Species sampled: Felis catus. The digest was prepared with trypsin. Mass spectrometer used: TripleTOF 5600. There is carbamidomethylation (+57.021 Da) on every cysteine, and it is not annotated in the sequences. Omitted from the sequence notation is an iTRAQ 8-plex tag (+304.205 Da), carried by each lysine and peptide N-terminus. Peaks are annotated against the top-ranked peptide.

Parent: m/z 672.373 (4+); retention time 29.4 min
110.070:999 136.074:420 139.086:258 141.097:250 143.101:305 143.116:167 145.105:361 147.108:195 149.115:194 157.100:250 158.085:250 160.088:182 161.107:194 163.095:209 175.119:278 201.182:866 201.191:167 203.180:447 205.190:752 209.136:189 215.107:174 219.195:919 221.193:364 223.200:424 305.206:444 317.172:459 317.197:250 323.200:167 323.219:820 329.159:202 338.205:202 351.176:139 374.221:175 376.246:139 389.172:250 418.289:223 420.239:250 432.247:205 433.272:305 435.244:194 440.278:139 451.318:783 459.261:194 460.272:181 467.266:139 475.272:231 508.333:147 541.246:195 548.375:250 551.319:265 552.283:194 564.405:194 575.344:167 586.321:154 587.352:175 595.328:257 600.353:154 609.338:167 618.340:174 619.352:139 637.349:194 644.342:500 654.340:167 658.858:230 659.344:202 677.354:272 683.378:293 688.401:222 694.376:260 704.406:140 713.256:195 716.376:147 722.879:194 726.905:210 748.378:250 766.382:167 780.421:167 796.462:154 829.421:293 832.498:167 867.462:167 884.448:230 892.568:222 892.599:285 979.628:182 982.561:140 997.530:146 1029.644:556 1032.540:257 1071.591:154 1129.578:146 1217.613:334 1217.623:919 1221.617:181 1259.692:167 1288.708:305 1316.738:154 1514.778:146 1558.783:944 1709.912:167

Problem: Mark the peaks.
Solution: 451.32 (y1 +K), 564.41 (y2 +L), 892.57 (y6), 1029.64 (y7 +H), 418.29 (b1 +I), 459.26 (b5^2+), 1032.54 (b6 +D), 1217.62 (b8 +AN), 658.86 (b9^2+ +V), 694.38 (b10^2+ +A), 722.88 (b11^2+ +G), 1558.78 (b12 +N), 829.42 (b13^2+ +V), 688.40 (b3-17), 351.18 (internal-NVH), 110.07 (Imm-H)

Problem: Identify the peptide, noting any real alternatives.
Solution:
  IMRPDDANVAGNVHGGTILK (prob. 0.99)

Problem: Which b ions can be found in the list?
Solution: b1, b5, b6, b8, b9, b10, b11, b12 and b13.

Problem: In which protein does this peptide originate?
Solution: HotDog ACOT-type domain-containing protein (ACOT7, A0ABI8AFG7), residues 98 to 117.

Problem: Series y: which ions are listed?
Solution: y1, y2, y6 and y7.